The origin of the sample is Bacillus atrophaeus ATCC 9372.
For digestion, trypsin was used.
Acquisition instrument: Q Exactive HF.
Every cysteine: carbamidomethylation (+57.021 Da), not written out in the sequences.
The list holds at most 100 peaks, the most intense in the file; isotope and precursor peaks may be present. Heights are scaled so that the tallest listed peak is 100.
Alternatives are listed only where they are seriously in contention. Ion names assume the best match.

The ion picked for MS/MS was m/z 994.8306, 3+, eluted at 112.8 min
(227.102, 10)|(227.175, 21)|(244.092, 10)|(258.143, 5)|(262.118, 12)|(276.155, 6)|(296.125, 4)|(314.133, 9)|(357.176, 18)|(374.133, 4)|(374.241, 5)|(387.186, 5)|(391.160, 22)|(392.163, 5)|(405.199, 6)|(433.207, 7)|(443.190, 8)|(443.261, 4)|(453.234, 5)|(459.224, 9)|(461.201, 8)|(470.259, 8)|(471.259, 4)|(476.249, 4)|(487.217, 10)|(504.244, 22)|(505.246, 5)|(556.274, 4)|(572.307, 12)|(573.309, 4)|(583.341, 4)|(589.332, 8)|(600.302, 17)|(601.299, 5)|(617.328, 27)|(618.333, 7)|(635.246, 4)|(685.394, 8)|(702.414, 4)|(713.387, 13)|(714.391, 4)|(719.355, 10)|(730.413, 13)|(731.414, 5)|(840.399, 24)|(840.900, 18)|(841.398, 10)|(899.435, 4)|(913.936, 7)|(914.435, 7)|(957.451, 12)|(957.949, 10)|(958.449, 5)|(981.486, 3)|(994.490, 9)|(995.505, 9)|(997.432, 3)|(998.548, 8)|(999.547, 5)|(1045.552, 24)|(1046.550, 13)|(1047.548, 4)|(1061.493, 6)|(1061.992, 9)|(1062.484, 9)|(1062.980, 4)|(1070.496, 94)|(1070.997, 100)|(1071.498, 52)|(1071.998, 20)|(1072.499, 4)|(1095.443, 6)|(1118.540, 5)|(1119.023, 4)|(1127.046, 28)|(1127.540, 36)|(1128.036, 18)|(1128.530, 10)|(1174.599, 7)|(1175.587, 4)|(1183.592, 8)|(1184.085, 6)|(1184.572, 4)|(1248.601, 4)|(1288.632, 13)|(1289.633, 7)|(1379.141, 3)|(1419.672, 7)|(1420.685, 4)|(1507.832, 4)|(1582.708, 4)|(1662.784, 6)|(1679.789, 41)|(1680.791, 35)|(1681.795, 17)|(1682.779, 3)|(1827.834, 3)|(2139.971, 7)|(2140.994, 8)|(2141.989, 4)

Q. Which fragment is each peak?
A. 1071.00 is y18++ M+1, 1070.50 is y18++, 1071.50 is y18++ M+2, 1679.79 is y14, 1127.54 is y19++ M+1, 1680.79 is y14 M+1, 1127.05 is y19++, 617.33 is b5, 1045.55 is y9, 840.40 is y14++, 391.16 is int FNE, 504.24 is int IFNE, 227.18 is b2, 1072.00 is y18++ M+3, 840.90 is y14++ M+1, 1128.04 is y19++ M+2, 357.18 is int NEI, 600.30 is b5-NH3, 1681.80 is y14 M+2, 713.39 is b6-NH3, 730.41 is b6, 1046.55 is y9 M+1, 1288.63 is y11, 262.12 is int FN, 957.45 is y16++, 1128.53 is y19++ M+3, 841.40 is y14++ M+2, 957.95 is y16++ M+1, 244.09 is int NE, 719.36 is y6, 227.10 is int PE, 314.13 is int PES, 1061.99 is y18-NH3++, 589.33 is a5, 461.20 is int PESF, 1183.59 is y20++, 470.26 is int NEIL, 913.94 is y15++, 1419.67 is y12, 1289.63 is y11 M+1, 2139.97 is y18, 618.33 is b5 M+1, 914.44 is y15++ M+1, 1174.60 is y10, 1184.09 is y20++ M+1, 276.16 is y2, 405.20 is y3, 1662.78 is y14-NH3, 1061.49 is y18-H2O++, 731.41 is b6 M+1, 258.14 is y2-H2O, 387.19 is y3-H2O, 392.16 is int PYM, 1118.54 is y19-NH3++, 958.45 is y16++ M+2, 505.25 is int IFNE M+1, 374.24 is b3, 714.39 is b6-NH3 M+1, 471.26 is int NEIL M+1, 635.25 is int PYMNE, 296.13 is int PES-H2O, 1047.55 is y9 M+2, 1420.69 is y12 M+1, 702.41 is a6, 443.26 is int KSNI, 1582.71 is y13

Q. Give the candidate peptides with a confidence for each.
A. LIFNEILPESFPYMNEPTKSNIEEK (99%)

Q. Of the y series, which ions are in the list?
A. y2, y3, y6, y9, y10, y11, y12, y13, y14, y15, y16, y18, y19 and y20.

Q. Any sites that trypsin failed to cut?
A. 1; cleavage was missed after K19.

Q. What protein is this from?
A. DNA-directed RNA polymerase subunit beta' (rpoC, A0ABM5M3F4), residues 565 to 589.

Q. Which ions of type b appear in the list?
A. b2, b3, b5 and b6.